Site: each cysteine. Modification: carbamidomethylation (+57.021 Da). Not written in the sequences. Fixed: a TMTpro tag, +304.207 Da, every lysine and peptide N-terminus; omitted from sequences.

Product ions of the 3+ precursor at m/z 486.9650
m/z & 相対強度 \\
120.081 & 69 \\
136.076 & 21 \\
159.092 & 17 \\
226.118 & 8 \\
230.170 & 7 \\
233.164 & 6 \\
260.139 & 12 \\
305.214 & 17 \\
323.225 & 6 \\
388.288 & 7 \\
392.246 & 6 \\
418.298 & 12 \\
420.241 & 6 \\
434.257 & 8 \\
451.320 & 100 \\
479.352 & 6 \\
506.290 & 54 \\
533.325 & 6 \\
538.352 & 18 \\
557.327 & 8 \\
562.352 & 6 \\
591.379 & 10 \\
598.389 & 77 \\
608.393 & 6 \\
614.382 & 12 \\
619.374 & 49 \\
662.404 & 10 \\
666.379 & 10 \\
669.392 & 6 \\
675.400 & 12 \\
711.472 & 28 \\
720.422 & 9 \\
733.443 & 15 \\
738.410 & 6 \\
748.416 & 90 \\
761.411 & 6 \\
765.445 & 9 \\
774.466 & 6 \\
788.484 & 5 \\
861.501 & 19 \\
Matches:
- SNLELFK [confident]
Modified residues: only the fixed ones
Molecular formula: C55[13C]14H113N11[15N]4O18
Theoretical neutral mass: 1457.8739 Da
Mass error: -0.5 ppm
Matched intensity: 67%
Backbone bonds with an ion: 6 of 6
Protein match: U2 snRNP-associated SURP motif-containing protein (U2surp, Q6NV83)
Taxon: Mus musculus
Precursor neutral mass: 1457.873 Da
Annotation: y1 = 451.320 | b4 = 748.416 | y2 = 598.389 | immonium F = 120.081 | b2 = 506.290 | b3 = 619.374 | y3 = 711.472 | b5 = 861.501 | intact tag = 305.214 | a3 = 591.379 | a4 = 720.422 | b1 = 392.246

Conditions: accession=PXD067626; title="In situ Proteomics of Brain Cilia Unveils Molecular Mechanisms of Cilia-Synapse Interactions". Sample: Mus musculus. Recorded for this sample: extract: streptavidin-enriched biotinylated proteins; fraction: fraction 8. Digestion of the proteins employed trypsin. Fragmentation was done with HCD.